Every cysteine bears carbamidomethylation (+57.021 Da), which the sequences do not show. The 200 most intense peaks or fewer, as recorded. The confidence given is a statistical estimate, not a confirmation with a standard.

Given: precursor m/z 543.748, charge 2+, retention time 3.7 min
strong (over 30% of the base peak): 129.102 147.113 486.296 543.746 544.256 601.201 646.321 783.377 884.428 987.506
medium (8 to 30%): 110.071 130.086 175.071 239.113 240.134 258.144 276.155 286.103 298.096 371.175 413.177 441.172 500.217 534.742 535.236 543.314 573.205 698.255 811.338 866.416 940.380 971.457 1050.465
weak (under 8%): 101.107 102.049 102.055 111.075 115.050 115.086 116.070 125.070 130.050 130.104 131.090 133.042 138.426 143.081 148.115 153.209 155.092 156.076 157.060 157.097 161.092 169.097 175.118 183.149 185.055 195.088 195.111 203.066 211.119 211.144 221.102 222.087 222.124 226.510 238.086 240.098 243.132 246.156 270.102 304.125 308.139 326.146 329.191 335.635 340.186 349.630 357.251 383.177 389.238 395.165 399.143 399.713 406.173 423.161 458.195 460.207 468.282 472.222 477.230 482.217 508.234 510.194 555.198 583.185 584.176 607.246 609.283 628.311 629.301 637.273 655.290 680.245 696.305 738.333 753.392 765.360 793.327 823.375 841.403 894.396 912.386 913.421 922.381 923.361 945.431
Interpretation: DSTHCPLEK, very high
Modifications: only the fixed ones | Elemental formula: C44H71N13O17S | Share of listed intensity explained: 77% | Bond coverage: 8 of 8 | Residues the ladder does not order: none
Ion assignments: K immonium at 101.107, E immonium at 102.055, H immonium at 110.071, H immonium+i at 111.075, y1-H2O at 129.102, y1-NH3 at 130.086, y1-H2O+i at 130.104, y1-NH3+i at 131.090, C(cam) immonium at 133.042, y1 at 147.113, y1+i at 148.115, a2 at 175.071, int PL-CO at 183.149, b2-H2O at 185.055, b2 at 203.066, int TH-CO at 211.119, int PL at 211.144, int TH-H2O at 221.102, int TH at 239.113, int LE at 243.132, y2-H2O at 258.144, int HC-CO at 270.102, y2 at 276.155, b3-H2O at 286.103, int HC at 298.096, int STH at 326.146, int PLE at 340.186, b6²⁺ at 349.630, int CPL at 371.175, y3 at 389.238, int THC at 399.143, b7²⁺ at 406.173, a4 at 413.177, b4-H2O at 423.161, b4 at 441.172, y4-H2O at 468.282, y8-H2O²⁺ at 477.230, y4 at 486.296, int CPLE at 500.217, int HCPL at 508.234, parent-H2O²⁺ at 534.742, parent-NH3²⁺ at 535.236, parent²⁺ at 543.746, a5 at 573.205, b5 at 601.201, y5-H2O at 628.311, y5-NH3 at 629.301, y5 at 646.321, b6-H2O at 680.245, b6 at 698.255, y6 at 783.377, b7-H2O at 793.327, b7 at 811.338, y7-H2O at 866.416, y7 at 884.428, a8 at 912.386, b8 at 940.380, y8 at 971.457

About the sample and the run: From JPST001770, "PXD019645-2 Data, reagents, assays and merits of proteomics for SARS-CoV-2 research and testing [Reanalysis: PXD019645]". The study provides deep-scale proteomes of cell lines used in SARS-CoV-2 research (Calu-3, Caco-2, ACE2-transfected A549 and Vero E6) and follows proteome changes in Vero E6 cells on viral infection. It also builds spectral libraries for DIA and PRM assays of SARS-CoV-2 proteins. The sample was digested using trypsin. The spectra were recorded on Orbitrap Fusion Lumos.